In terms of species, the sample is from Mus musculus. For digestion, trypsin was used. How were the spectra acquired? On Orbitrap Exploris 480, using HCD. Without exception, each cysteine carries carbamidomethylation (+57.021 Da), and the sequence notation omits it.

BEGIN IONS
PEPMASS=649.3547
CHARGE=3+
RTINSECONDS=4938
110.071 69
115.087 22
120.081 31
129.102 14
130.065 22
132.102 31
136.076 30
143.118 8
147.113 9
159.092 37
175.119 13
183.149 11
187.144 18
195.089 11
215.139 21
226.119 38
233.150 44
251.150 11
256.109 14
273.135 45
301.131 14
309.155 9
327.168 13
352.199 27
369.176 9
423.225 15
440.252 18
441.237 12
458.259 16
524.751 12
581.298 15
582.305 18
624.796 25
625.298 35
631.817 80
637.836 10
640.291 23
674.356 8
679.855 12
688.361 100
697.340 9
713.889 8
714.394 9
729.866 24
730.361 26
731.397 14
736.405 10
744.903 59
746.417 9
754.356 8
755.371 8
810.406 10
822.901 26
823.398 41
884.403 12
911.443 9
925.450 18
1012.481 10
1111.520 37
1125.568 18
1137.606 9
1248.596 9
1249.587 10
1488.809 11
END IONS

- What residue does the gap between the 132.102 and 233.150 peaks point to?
  The separation is 101.048, consistent with threonine (T) at residue mass 101.048.

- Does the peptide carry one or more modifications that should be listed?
  No modification to report.

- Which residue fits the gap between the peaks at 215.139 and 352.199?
  The residue mass of histidine (H) is 137.059, which matches the gap of 137.060.

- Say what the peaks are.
  132.102 y1, 233.150 y2, 458.259 y4, 215.139 b2, 352.199 b3, 1012.481 b9, 1125.568 b10, 631.817 b11²⁺, 688.361 b12²⁺, 1488.809 b13, 744.903 b13²⁺, 440.252 y4-H2O, 441.237 y4-NH3, 679.855 b12-NH3²⁺, 187.144 a2, 226.119 int. PQ, 251.150 int. LH, 273.135 int. NW-CO, 301.131 int. NW, 309.155 int. PQT-H2O, 327.168 int. PQT, 110.071 imm H, 159.092 imm W

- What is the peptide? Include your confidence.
    TLHTTASNWLHLIPQTL [99%]

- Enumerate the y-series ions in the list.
  y1, y2 and y4.

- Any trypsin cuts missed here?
  Missed cleavages: none.

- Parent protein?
  Cytoplasmic dynein 1 heavy chain 1 (Dync1h1, Q9JHU4), residues 4377 to 4393.